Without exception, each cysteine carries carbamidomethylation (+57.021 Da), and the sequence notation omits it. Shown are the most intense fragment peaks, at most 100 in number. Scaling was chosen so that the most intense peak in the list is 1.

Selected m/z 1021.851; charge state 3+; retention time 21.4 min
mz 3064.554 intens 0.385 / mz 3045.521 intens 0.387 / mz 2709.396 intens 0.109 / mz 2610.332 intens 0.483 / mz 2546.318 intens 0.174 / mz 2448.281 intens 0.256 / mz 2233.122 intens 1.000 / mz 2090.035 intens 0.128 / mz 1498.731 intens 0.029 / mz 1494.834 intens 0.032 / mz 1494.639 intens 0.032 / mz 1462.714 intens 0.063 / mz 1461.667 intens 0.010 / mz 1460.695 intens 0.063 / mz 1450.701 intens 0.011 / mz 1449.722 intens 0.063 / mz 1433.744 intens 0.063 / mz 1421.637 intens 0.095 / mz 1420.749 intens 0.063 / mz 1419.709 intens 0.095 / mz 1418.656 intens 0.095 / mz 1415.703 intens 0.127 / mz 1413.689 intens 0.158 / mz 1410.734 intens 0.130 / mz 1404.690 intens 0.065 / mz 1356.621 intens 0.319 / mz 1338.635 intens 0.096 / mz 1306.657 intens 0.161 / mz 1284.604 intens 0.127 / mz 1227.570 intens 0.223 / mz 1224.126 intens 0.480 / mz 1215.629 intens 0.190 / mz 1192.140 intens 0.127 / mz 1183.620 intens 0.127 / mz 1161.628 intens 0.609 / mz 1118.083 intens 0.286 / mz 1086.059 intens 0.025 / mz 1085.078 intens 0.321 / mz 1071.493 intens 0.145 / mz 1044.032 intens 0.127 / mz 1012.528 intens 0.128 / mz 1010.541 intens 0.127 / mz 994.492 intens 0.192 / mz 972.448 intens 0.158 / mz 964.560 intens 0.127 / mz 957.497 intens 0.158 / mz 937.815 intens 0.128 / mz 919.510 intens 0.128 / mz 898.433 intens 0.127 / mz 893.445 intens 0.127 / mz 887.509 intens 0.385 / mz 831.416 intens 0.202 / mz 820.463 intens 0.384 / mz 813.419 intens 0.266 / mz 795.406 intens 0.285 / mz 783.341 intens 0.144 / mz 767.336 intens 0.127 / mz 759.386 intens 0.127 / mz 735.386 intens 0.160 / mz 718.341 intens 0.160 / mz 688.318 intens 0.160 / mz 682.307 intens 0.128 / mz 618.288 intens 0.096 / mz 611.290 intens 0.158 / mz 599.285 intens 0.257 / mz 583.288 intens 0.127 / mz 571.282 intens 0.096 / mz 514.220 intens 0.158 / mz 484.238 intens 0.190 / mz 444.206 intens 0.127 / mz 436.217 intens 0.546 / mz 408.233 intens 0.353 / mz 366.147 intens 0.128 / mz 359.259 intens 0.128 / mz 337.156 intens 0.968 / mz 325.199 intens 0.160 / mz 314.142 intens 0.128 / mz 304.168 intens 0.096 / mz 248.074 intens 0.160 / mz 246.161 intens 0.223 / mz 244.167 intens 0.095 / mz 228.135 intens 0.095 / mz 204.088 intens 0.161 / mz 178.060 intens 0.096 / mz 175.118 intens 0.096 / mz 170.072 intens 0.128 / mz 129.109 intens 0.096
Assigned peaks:
- 2233.122: y(19)
- 337.156: b(3)-18
- 1161.628: y(10)
- 436.217: b(4)-18
- 2610.332: y(22)
- 1224.126: y(21)^2
- 820.463: y(7)
- 813.419: b(7)-18
- 599.285: b(5)-18
- 831.416: b(7)
- 1215.629: y(21)-17^2
- 2546.318: y(22)-64
- 718.341: b(6)
- 1410.734: y(24)-17^2
- 359.259: y(3)
- 919.510: y(8)
- 898.433: y(15)^2
- 2709.396: y(23)
- 1450.701: b(25)-17^2
Likeliest peptide: EPQVYTLPPSREEM[+15.9949]TKNQVSLTCLVK (prob. 90%)
Backbone bonds with an ion: 10 of 25
Neutral mass: 3062.531 Da

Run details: Organisms in this study: Homo sapiens and Trypanosoma cruzi cruzi. Digestion protease: trypsin. Which instrument? TripleTOF 6600.